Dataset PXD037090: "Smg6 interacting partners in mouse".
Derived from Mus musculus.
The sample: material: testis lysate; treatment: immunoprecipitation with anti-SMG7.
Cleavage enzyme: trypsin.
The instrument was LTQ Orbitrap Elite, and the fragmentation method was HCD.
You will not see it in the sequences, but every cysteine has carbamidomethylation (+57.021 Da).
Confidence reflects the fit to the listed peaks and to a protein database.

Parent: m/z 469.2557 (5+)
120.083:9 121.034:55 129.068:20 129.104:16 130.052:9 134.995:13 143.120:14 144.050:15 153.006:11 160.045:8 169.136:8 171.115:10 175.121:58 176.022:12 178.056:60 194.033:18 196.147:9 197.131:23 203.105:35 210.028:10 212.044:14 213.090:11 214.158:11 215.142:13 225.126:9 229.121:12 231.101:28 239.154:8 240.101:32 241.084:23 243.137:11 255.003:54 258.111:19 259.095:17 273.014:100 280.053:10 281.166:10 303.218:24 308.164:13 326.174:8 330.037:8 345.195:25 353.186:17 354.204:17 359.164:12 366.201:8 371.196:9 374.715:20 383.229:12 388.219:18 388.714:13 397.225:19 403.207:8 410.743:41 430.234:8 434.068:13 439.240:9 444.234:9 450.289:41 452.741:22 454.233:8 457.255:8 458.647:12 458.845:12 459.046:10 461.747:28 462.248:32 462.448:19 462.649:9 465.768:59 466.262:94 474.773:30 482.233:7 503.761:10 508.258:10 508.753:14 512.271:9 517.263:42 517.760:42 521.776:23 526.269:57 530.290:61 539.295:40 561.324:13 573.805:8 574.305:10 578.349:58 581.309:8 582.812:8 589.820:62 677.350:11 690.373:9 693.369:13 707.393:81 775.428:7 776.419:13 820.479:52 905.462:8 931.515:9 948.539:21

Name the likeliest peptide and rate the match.
QKHTQAVEELTEQLEQFKR
Estimated probability: 90%
Competing matches: n/a

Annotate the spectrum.
466.262  y7-NH3^2
707.393  y5
589.820  y9^2
530.290  y8-H2O^2
465.768  y7-H2O^2
578.349  y4
175.121  y1
526.269  b9^2
820.479  y6
517.760  b9-NH3^2
517.263  b9-H2O^2
410.743  y6^2
450.289  y3
539.295  y8^2
203.105  internal TE-CO
462.248  b8^2 M+1
240.101  internal EQ-H2O
474.773  y7^2
461.747  b8^2
231.101  internal TE
345.195  y5-H2O^2
303.218  y2
197.131  internal LT-H2O
241.084  internal EE-H2O
452.741  b8-H2O^2
948.539  y7
258.111  internal EQ
397.225  b7^2
388.219  b7-H2O^2
354.204  y5^2
353.186  internal EQL-H2O
259.095  internal EE
143.120  internal AV-CO
561.324  y4-NH3
308.164  b8^3
215.142  internal LT
388.714  b7-NH3^2
776.419  b7-NH3
229.121  internal VE
677.350  b6-NH3
243.137  internal EL
213.090  internal TE-H2O
281.166  y4-NH3^2
508.258  b13^3
171.115  internal AV
574.305  b10-H2O^2 M+1
225.126  internal EL-H2O
371.196  internal EQL
690.373  y5-NH3
120.083  F immonium
931.515  y7-NH3
573.805  b10-H2O^2
581.309  y9-NH3^2
905.462  b8-NH3
582.812  b10^2
239.154  b2-H2O
775.428  b7-H2O

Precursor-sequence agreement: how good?
Since the calculated m/z is 469.2478, the error works out to +16.8 ppm.

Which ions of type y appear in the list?
y1, y2, y3, y4, y5, y6, y7, y8 and y9.

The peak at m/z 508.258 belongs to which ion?
m/z 508.258 is labelled b13^3, which refers to the first 13 residues (QKHTQAVEELTEQ), charge 3+.

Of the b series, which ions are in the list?
b7, b8, b9, b10 and b13.